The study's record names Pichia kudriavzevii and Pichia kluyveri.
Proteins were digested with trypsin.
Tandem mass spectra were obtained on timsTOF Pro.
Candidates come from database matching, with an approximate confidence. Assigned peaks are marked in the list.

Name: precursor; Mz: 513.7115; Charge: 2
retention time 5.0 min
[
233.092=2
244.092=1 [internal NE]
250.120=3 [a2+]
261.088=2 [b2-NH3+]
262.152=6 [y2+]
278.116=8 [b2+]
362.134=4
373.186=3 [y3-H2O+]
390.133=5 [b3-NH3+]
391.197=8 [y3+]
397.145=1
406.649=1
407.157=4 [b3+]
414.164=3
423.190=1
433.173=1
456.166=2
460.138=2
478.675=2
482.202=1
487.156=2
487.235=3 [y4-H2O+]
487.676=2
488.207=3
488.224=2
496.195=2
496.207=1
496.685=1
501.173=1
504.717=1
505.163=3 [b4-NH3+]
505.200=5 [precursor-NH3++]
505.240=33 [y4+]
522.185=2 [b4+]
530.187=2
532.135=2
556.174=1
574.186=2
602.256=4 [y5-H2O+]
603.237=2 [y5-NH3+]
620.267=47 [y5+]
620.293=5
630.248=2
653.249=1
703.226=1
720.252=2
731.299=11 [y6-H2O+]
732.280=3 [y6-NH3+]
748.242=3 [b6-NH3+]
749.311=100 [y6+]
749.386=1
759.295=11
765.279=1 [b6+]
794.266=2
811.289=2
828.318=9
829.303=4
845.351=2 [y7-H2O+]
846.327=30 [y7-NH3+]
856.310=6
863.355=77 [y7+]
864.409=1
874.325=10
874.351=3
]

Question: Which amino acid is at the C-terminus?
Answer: That is arginine (R).

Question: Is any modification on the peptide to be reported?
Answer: Nope.

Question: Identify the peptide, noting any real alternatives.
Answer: YNEDNESR
Match confidence: confident
Other possibilities: none

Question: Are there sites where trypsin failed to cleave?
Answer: No, none.

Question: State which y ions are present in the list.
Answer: y2, y3, y4, y5, y6 and y7.

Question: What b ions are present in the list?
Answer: b2, b3, b4 and b6.